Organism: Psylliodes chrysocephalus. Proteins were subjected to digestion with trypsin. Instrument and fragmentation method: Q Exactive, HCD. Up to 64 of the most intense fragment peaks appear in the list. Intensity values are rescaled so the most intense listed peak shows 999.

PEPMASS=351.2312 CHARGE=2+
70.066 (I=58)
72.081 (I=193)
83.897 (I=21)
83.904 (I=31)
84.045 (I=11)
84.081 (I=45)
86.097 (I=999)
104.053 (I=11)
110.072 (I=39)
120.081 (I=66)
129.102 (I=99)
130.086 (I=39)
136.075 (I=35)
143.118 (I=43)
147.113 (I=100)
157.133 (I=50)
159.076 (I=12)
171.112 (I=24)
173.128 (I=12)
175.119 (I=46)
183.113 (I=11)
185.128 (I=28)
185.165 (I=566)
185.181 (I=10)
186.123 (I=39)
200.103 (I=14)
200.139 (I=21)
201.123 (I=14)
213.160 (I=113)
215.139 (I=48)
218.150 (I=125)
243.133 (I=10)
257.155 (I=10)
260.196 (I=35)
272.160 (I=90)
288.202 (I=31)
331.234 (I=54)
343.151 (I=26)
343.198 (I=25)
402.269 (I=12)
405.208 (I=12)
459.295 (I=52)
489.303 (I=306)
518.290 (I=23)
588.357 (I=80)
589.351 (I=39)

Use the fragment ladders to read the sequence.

The neutral mass calculated from the precursor m/z 351.2312 and charge 2+ is 700.448 Da.

y series, read from the C-terminus, starting from water plus a proton (19.018):
y1 147.113: +128.095 = K
y2 218.150: +71.037 = A
y3 331.234: +113.084 = L/I
y4 402.269: +71.035 = A
y5 489.303: +87.034 = S
What remains between the final y ion and the whole peptide (MH+)? 212.15 = a gap that fits L/I + V (order open)

Result: (212.15 Da)SALAK, incomplete where a mass is shown. Each L may be isoleucine.

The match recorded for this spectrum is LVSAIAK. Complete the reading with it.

LV weighs 212.152, for the gap of 212.15.
Its calculated mass is 700.448 Da, and the precursor gives 700.448.

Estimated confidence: highly likely, 95%
Peaks accounted for: 86.097 is immonium L/I, 185.165 is a2, 489.303 is y5, 72.081 is immonium V, 218.150 is y2, 213.160 is b2, 147.113 is y1, 129.102 is y1-H2O, 272.160 is internal SAI, 331.234 is y3, 157.133 is internal AI-CO, 84.081 is immonium K-NH3, 130.086 is y1-NH3, 185.128 is internal AI, 343.198 is internal SAIA, 200.139 is y2-H2O, 201.123 is y2-NH3, 402.269 is y4, 159.076 is internal SA